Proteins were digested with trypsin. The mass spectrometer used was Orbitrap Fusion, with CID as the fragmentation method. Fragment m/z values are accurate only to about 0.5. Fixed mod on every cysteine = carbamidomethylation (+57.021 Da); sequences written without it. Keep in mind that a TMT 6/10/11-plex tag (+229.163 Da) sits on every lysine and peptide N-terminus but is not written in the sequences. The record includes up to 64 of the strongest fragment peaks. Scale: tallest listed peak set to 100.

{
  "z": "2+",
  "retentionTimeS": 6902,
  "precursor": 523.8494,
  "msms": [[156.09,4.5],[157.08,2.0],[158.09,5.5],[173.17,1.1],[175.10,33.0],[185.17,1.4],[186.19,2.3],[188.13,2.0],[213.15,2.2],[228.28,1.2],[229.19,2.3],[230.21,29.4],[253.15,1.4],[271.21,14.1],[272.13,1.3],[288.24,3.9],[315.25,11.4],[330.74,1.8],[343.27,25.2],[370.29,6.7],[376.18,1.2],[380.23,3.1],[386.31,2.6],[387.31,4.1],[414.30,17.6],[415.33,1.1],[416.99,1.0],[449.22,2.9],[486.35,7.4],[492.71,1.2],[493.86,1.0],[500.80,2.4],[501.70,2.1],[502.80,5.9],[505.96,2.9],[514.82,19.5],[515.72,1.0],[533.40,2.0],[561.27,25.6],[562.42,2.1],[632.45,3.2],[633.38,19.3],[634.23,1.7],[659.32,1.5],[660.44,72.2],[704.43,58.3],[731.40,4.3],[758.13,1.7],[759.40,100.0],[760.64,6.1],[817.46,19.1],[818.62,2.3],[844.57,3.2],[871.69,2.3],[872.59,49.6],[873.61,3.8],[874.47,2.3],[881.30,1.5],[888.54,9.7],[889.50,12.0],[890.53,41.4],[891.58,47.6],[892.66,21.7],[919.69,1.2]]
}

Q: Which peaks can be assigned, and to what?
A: 175.10 = y1 | 288.24 = y2 | 387.31 = y3 | 486.35 = y4 | 633.38 = y5 | 704.43 = y6 | 343.27 = b1 | 414.30 = b2 | 561.27 = b3 | 660.44 = b4 | 759.40 = b5 | 872.59 = b6 | 158.09 = y1-NH3 | 271.21 = y2-NH3 | 370.29 = y3-NH3 | 315.25 = a1 | 386.31 = a2 | 533.40 = a3 | 632.45 = a4 | 844.57 = a6 | 514.82 = precursor-H2O 2+ | 415.33 = b2 13C | 562.42 = b3 13C | 634.23 = y5 13C | 873.61 = b6 13C

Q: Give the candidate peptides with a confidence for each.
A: LAFVVLR
Reliability: 0.99

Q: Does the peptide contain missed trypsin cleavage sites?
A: No, none.

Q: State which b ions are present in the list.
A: b1, b2, b3, b4, b5 and b6.